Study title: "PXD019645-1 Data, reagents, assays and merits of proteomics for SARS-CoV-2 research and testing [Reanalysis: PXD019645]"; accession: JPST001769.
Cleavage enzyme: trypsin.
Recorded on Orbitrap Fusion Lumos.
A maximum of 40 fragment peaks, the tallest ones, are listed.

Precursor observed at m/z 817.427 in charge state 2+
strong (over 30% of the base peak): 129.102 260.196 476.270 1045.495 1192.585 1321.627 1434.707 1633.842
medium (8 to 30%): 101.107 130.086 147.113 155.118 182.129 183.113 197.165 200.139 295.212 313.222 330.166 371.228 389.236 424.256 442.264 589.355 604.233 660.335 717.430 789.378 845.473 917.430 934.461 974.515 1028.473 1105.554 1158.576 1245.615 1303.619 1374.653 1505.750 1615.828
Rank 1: KAIESMEQQLSELK
ID confidence: firm, 99%
Share of listed intensity explained: 93%; Bond coverage: 13 of 13; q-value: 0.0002; Observed mass: 1632.839 Da; Stretches of unproven order: none
Fragment annotation: 129.102: y1-H2O | 1633.842: precursor | 1192.585: y10 | 1321.627: y11 | 260.196: y2 | 476.270: y4 | 1434.707: y12 | 1045.495: b9 | 974.515: y8 | 147.113: y1 | 1505.750: y13 | 313.222: b3 | 589.355: y5 | 1105.554: y9 | 200.139: b2 | 917.430: b8 | 295.212: b3-H2O | 789.378: b7 | 442.264: b4 | 1303.619: y11-H2O | 845.473: y7 | 1374.653: b12 | 130.086: y1-NH3 | 183.113: b2-NH3 | 424.256: b4-H2O | 1028.473: b9-NH3 | 371.228: y3-H2O | 1158.576: b10 | 1245.615: b11 | 330.166: internal-IES | 660.335: b6 | 182.129: b2-H2O | 389.236: y3 | 101.107: a1